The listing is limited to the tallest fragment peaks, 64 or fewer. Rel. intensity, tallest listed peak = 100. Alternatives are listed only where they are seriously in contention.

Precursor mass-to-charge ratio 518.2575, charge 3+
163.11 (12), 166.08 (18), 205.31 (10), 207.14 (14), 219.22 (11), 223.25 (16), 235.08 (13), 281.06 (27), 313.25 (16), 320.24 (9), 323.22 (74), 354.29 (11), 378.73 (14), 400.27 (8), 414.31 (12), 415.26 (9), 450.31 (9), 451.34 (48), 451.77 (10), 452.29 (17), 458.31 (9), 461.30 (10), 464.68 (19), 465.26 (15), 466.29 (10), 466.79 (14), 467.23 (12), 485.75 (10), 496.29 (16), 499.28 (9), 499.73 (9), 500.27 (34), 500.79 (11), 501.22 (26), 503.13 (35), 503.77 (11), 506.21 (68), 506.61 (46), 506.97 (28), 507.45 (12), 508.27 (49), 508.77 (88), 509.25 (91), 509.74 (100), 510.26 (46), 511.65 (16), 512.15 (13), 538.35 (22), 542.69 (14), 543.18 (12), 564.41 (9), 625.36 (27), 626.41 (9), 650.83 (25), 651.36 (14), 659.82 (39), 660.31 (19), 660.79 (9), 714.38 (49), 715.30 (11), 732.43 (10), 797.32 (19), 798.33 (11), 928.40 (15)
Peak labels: a2 at 207.14, b2 at 235.08, y1 at 451.34, b9++ at 464.68, y6++ at 485.75, b10++ at 508.27, y2 at 538.35, y3 at 625.36, y3 M+1 at 626.41, y10++ at 659.82, b8 at 797.32, b8 M+1 at 798.33, b9 at 928.40
Candidate peptides: {"AYGGAYDVMSSK[iTRAQ8plex]": "firm"}
Monoisotopic mass: 1551.7546 Da | Error: -2.5 ppm | Intensity explained: 20% | Cleavages seen: 6 of 11 | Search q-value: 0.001 | Species: Homo sapiens

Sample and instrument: Organism(s): Homo sapiens. Sample details: material: brain frontal lobe extract; clinical group: non-dementia postmortem; extract: streptavidin affinity capture eluate with biotinylated somatostatin peptide baits; mixed baits: SST28, SST14, SST14Δ7–10 control. The protease used was trypsin. The mass spectrometer used was Orbitrap Fusion ETD, with CID as the fragmentation method. The fragment scans are low resolution (about ±0.5 m/z).